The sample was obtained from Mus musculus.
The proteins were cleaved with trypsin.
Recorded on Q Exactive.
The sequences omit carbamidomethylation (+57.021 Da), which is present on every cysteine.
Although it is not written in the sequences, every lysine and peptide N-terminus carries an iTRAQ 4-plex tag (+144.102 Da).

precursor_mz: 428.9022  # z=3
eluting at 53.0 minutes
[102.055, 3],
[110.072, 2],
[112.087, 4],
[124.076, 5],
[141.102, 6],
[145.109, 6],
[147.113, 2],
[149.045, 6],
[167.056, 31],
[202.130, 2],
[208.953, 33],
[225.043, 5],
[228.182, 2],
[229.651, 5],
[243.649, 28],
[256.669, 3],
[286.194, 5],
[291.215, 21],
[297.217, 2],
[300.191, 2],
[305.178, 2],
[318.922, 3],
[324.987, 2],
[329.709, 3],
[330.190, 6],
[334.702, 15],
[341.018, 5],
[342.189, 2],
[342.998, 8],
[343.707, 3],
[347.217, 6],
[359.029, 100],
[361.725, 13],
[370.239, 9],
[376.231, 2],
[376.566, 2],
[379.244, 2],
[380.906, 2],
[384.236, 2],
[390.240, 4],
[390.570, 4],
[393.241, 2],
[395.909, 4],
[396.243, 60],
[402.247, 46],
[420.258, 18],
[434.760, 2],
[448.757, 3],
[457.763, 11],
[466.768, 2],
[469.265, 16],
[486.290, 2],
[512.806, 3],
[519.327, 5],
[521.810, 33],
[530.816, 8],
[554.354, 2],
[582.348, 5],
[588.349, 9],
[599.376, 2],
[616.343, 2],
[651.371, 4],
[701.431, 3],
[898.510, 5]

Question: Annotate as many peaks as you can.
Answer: y1+ 291.215 | y2+ 420.258 | y3+ 519.327 | b1+ 202.130 | b2+ 330.190 | b3+ 486.290 | b3++ 243.649 | b4+ 599.376 | b4++ 300.191 | y2-H2O+ 402.247 | y4-H3PO4+ 588.349 | y5-H3PO4+ 701.431 | b3-NH3+ 469.265 | b4-NH3+ 582.348 | b5-H3PO4++ 334.702 | b6-H3PO4++ 384.236 | b7-H3PO4++ 448.757 | parent-H3PO4+++ 396.243 | imm(E) 102.055 | imm(R-NH3) 112.087 | whole tag 145.109

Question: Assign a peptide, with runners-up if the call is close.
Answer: GQRLS[Phospho]VEK (confidence 99%)

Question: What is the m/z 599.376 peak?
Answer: The peak at m/z 599.376 comes from b4+, that is, the first 4 residues (GQRL), charge 1+.

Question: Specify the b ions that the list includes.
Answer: b1, b2, b3 and b4.

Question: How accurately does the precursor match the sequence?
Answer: Calculated m/z 428.9020 implies an error of +0.4 ppm.